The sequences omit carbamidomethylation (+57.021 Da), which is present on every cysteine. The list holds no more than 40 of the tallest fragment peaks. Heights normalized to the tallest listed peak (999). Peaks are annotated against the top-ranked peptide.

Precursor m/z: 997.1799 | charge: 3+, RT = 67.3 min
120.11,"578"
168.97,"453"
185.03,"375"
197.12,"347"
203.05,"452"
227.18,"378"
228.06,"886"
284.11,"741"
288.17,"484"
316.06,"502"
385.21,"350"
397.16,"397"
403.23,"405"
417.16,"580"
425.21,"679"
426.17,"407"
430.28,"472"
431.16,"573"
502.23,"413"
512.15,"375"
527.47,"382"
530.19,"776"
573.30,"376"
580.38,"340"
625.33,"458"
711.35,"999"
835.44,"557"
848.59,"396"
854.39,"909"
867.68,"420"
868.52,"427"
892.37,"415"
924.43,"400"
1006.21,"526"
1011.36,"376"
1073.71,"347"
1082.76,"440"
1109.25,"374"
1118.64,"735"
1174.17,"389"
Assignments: y2+ +LR = 288.17, y3+ +H = 425.21, y5+ +SL = 625.33, y7+ +PI = 835.44, y17++ = 924.43, y20++ +DTT = 1082.76, y25+++ = 892.37, b2+ +SD = 203.05, b3+ +I = 316.06, b4+ +N = 430.28, b2-H2O+ = 185.03, y24+++ or b17-H2O++ = 854.39
First choice: SDINPVEADTTAIIVDANNNSPISLHLR (confidence 90%)
Modified residues: none
Bonds covered: 9 of 27
Protein match: SAGA complex/NuA4 acetyltransferase complex subunit TRA1 (TRA1, P38811)
Position in protein: 2066-2093
Species: Saccharomyces cerevisiae
Measured neutral mass: 2988.518 Da
Order not fixed by the main ion series: S1-D2, P5-A8, D9-T11, A12-S21, P22-I23, S24-L25, L27-R28

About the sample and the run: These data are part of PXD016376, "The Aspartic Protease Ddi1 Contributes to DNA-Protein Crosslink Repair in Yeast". This one is from Saccharomyces cerevisiae. The sample: material: chromatin fraction. The digest was prepared with trypsin. Spectra were recorded on Orbitrap Fusion using HCD fragmentation. Fragment masses are of low resolution, good to about 0.5 m/z.